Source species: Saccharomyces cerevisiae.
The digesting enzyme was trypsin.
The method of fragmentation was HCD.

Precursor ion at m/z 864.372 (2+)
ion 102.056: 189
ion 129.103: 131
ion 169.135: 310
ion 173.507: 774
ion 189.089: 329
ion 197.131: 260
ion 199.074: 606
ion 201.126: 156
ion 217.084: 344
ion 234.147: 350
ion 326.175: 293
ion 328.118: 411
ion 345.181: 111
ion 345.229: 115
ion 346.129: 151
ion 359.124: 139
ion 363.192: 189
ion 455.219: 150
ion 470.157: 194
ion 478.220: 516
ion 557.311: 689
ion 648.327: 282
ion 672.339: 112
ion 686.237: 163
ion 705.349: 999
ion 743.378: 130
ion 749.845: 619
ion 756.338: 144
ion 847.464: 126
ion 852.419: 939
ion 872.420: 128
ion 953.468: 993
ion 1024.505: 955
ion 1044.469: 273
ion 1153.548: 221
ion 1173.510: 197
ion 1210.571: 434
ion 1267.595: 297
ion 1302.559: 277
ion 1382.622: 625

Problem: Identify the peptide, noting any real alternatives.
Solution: DTEN(deam)GGEATFGGIDESK
Confidence: 99%

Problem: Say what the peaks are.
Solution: 102.056 -> imm E, 129.103 -> y1-H2O, 189.089 -> a2, 199.074 -> b2-H2O, 217.084 -> b2, 234.147 -> y2, 328.118 -> b3-H2O, 345.181 -> y3-H2O, 346.129 -> b3, 359.124 -> internal EN(deam)GG, 363.192 -> y3, 478.220 -> y4, 648.327 -> y6, 686.237 -> b7-H2O, 705.349 -> y7, 756.338 -> y15^2, 852.419 -> y8, 953.468 -> y9, 1024.505 -> y10, 1153.548 -> y11, 1210.571 -> y12, 1267.595 -> y13, 1382.622 -> y14

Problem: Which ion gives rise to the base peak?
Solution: The signal at m/z 705.349 is annotated y7: the last 7 residues (GGIDESK), charge 1+.

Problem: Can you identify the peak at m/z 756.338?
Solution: m/z 756.338 is identified as y15^2, representing the last 15 residues (ENGGEATFGGIDESK), charge 2+.